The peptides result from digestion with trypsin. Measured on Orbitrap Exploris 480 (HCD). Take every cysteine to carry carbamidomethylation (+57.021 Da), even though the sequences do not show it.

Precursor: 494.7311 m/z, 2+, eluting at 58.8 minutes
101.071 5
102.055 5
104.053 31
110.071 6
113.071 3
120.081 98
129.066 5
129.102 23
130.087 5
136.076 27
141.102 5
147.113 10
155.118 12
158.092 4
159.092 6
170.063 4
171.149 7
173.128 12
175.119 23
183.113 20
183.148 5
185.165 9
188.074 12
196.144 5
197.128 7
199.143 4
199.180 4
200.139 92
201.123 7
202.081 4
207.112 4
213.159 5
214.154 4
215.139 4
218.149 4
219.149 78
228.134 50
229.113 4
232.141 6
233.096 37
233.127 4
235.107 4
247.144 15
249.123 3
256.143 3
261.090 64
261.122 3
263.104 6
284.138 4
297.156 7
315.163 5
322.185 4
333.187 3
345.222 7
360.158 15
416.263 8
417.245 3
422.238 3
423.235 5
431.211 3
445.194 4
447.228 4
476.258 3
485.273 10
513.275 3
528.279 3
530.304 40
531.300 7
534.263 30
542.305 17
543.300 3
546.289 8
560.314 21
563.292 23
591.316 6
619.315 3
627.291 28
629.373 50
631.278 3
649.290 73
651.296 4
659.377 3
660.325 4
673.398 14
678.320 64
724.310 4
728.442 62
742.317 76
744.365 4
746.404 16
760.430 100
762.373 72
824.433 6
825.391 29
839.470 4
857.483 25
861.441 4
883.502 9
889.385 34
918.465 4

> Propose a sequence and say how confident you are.
* VFDGM(+15.99)TFR	99%

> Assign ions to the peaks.
| m/z | ion |
|---|---|
| 104.053 | M immonium |
| 120.081 | F immonium |
| 158.092 | y1-NH3 |
| 175.119 | y1 |
| 219.149 | a2 |
| 247.144 | b2 |
| 322.185 | y2 |
| 423.235 | y3 |
| 445.194 | y7^2 |
| 563.292 | y5-CH4SO |
| 627.291 | y5 |
| 678.320 | y6-CH4SO |
| 724.310 | y6-H2O |
| 742.317 | y6 |
| 825.391 | y7-CH4SO |
| 889.385 | y7 |
Further peaks fit a co-eluting peptide: MEVVNALGR/2 at m/z 494.76, with y2 232.141, b2 261.090, y3 345.222, b3 360.158, y4 416.263, y5 530.304, y6 629.373, y7 728.442, y8 857.483